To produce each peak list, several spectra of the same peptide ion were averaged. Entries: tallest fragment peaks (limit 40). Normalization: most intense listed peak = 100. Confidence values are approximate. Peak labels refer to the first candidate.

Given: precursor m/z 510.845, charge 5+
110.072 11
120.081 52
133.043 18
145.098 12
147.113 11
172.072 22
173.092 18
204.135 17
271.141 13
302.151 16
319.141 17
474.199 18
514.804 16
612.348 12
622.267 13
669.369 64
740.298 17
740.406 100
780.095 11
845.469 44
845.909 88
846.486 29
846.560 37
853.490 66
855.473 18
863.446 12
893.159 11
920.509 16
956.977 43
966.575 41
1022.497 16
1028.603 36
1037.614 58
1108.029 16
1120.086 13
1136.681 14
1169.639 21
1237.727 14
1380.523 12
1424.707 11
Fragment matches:
147.113  y1
204.135  y2
612.348  y6
669.369  y7
740.406  y8
853.490  y9
966.575  y10
1037.614  y11
1136.681  y12
1237.727  y13
956.977  y19²⁺
173.092  b2
302.151  b3-H2O
474.199  b5-NH3
145.098  a2
172.072  internal-GN
319.141  internal-FGN
110.072  immonium H
120.081  immonium F
Best candidate: ATFGNM(+15.99)GMNDEETVALIAGGHTLGK
Certainty: 0.65
Could also be: ATFGNMGM(+15.99)NDEETVALIAGGHTLGK - 0.35
From protein: Catalase-peroxidase (katG, P13029)

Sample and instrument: The sample is from Escherichia coli. Fragmentation: HCD.